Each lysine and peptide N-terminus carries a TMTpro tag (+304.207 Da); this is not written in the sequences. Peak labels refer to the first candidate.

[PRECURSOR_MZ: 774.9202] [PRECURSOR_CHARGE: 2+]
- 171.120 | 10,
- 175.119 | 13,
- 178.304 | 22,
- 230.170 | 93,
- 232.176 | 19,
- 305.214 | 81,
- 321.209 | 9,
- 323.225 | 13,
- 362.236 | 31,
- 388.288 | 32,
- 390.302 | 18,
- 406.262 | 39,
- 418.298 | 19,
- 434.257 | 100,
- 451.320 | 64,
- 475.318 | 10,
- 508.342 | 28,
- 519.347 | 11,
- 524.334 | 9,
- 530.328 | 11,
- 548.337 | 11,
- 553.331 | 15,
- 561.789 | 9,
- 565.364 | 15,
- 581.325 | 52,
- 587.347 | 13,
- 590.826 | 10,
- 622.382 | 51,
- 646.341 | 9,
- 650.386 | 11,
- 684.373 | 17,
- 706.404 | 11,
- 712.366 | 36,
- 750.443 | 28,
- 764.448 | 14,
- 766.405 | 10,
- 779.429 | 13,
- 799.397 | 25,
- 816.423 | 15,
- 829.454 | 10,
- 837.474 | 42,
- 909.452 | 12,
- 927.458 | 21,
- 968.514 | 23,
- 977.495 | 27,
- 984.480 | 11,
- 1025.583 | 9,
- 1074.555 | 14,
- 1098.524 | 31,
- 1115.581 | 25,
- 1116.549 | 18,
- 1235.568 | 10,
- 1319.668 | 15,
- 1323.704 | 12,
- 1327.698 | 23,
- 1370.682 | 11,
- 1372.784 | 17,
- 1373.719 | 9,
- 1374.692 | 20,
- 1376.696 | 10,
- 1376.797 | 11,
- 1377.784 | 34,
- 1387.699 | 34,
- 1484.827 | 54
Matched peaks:
y1: 451.320
y2: 565.364
y3: 622.382
y4: 750.443
y5: 837.474
y6: 968.514
y7: 1115.581
b1: 434.257
b2: 581.325
b3: 712.366
b4: 799.397
b5: 927.458
b6: 984.480
b7: 1098.524
y2-NH3: 548.337
b5-H2O: 909.452
a1: 406.262
a2: 553.331
a3: 684.373
prec-NH3++: 766.405
whole tag: 305.214
Ranking: {"EFMSQGNK": "high, 99%"}
Chemical formula: C55[13C]14H111N13[15N]4O20S
Mass error: -0.3 ppm
Cleavages seen: 7 of 7
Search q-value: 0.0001
Precursor neutral mass: 1547.826 Da
Order not fixed by the main ion series: none

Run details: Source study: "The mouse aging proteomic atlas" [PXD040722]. Organism of origin: Mus musculus. Sample conditions: strain: C57BL/6J; genotype: wild type; mixed in run: ages 6, 15, 24 and 30 months. The enzyme used for digestion was trypsin. The peptides were measured on Orbitrap Fusion Lumos.